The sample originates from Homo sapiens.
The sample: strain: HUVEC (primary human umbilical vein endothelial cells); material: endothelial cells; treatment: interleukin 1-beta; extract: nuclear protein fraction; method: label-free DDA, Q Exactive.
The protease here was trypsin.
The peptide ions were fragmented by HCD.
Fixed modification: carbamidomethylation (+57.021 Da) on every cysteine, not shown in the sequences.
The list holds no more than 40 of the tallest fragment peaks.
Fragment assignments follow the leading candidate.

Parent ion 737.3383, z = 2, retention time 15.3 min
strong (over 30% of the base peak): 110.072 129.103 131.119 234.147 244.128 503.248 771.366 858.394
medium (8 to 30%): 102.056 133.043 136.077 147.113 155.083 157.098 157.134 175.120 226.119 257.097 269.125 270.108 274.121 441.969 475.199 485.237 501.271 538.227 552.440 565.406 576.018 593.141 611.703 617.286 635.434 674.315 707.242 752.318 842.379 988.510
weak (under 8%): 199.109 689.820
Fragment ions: y1+ 147.11 | y2+ 234.15 | y5+ 503.25 | y6+ 617.29 | y7+ 674.32 | y8+ 771.37 | y9+ 858.39 | b2+ 274.12 | y1-H2O+ 129.10 | y5-H2O+ 485.24 | internal PGN 269.13 | internal PGD 270.11 | internal PGNPGD 538.23 | imm. C(cam) 133.04
Best candidate: ICN(+0.98)GGLSPGNPGDSK [high]
Molecular formula: C59H96N18O24S | Precursor mass error: +3.7 ppm | Bonds covered: 8 of 14 | Protein's organism: Homo sapiens | Precursor neutral mass: 1472.662 Da | Residues the ladder does not order: I1-C2, N3-L6, P11-D13